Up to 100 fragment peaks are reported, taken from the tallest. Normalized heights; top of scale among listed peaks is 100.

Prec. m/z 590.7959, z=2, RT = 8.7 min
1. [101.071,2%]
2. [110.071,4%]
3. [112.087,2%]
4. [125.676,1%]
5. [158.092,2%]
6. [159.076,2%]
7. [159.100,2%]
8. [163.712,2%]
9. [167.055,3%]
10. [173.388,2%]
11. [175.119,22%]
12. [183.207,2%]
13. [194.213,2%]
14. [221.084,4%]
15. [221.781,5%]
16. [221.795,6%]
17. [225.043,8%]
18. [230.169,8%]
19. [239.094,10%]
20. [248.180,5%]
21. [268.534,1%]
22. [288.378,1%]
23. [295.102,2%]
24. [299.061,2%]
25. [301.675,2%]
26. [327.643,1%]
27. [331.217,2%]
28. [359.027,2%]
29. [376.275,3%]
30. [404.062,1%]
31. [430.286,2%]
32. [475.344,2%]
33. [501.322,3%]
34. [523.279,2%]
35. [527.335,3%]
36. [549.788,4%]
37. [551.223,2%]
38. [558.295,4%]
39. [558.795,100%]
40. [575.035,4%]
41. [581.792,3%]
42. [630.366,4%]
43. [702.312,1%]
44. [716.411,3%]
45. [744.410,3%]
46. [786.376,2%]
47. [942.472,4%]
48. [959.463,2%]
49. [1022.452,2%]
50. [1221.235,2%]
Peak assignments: precursor-CH4SO++ 558.795; y1+ 175.119; whole tag 230.169; b7-CH4SO+ 942.472; b4+ 630.366; precursor-H2O++ 581.792; a5+ 716.411; b3+ 501.322; b5+ 744.410; b1+ 331.217; y7-CH4SO+ 786.376; b2+ 430.286; imm R-NH3 112.087; y1-NH3+ 158.092; y4+ 551.223
Leading candidate: [TMT6plex]-TVAENM[Oxidation]DR, probability 0.99
PTMs: a TMT 6/10/11-plex tag on the N-terminus and oxidation on M6; Molecular formula: C44[13C]4H82N13[15N]O18S; Intensity explained: 62%; Bonds covered: 6 of 7; Measured neutral mass: 1179.577 Da

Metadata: Source organism: Oceanidesulfovibrio marinus. Conditions of this sample: run type: fraction series; strain: CS1; material: cells. The sample was digested using trypsin. The mass spectrometer used was Q Exactive Plus, with HCD as the fragmentation method.